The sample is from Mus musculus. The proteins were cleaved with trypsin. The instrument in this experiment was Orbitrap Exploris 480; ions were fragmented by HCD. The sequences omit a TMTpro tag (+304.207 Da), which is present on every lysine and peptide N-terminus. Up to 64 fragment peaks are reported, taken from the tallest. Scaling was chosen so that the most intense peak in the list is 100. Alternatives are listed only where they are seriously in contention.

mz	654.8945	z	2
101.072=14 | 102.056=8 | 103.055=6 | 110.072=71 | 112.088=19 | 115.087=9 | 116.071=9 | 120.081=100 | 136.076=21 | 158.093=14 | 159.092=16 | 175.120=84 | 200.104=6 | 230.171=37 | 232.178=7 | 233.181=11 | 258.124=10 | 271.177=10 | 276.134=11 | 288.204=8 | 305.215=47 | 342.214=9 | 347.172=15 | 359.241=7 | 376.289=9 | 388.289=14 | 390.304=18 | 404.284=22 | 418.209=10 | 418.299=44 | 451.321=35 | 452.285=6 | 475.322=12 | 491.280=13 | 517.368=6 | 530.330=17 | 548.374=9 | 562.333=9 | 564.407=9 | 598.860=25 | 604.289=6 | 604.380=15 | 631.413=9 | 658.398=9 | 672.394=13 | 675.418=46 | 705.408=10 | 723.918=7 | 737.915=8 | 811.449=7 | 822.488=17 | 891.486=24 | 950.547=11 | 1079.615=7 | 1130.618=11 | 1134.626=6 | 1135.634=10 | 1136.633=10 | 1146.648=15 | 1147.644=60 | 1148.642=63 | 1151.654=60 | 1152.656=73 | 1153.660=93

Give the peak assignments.
mz,ion
175.120,y1 +R
288.204,y2 +L
359.241,y3 +A
705.408,y6 +AFQ
891.486,y7 +W
418.299,b1 +L
604.380,b2 +W
675.418,b3 +A
822.488,b4 +F
950.547,b5 +Q
158.093,y1-17
271.177,y2-17
342.214,y3-17
390.304,a1
347.172,int AFQ
418.209,int AFQA
101.072,imm. Q
112.088,imm. R-17
120.081,imm. F
159.092,imm. W
305.215,intact tag

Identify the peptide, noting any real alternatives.
LWAFQALR
Conf.: firm, 99%

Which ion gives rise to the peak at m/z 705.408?
m/z: 705.408 | Ion: y6 | Description: the last 6 residues (AFQALR), charge 1+

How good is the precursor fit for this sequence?
The expected m/z is 654.8910, making the error +5.3 ppm.

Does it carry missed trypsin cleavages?
Missed cleavages: none.

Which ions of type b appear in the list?
b1, b2, b3, b4 and b5.